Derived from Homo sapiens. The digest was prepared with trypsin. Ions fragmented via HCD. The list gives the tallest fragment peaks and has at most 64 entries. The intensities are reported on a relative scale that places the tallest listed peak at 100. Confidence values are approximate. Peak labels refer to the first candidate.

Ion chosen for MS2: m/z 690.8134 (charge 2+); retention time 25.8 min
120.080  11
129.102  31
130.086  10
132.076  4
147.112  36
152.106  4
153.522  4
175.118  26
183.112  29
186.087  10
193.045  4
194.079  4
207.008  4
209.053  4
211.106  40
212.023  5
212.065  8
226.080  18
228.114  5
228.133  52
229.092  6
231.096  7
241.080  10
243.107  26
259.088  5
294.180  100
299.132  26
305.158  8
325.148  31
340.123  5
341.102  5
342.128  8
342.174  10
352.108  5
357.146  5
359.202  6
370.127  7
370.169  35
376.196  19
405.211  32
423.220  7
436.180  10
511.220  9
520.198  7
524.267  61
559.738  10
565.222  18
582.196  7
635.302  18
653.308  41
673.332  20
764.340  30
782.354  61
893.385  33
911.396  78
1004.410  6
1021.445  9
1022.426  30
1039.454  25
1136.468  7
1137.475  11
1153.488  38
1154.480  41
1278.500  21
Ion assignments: imm(F) (120.080), y(1)-H2O (129.102), y(1)-NH3 (130.086), y(1) (147.112), b(2)-NH3 (211.106), b(2) (228.133), int. NN (229.092), int. ET (231.096), int. EE-H2O (241.080), int. NQ (243.107), int. EE (259.088), y(2) (294.180), b(3)-NH3 (325.148), b(3) (342.174), int. NNQ (357.146), y(3)-H2O (405.211), y(3) (423.220), y(8)-H2O(2+) (511.220), y(4) (524.267), y(5)-H2O (635.302), y(5) (653.308), y(6)-H2O (764.340), y(6) (782.354), y(7)-H2O (893.385), y(7) (911.396), y(8)-H2O (1021.445), y(8)-NH3 (1022.426), y(8) (1039.454), y(9)-NH3 (1136.468), y(9) (1153.488)
Peptide matches:
1. LNNQEEETEFK (very high)
PTMs: none
Elemental formula: C58H89N15O24
Theoretical neutral mass: 1379.6205 Da
Error: -6.0 ppm
Matched intensity: 68%
Protein match: Coiled-coil domain-containing protein 89 (CCDC89, Q8N998)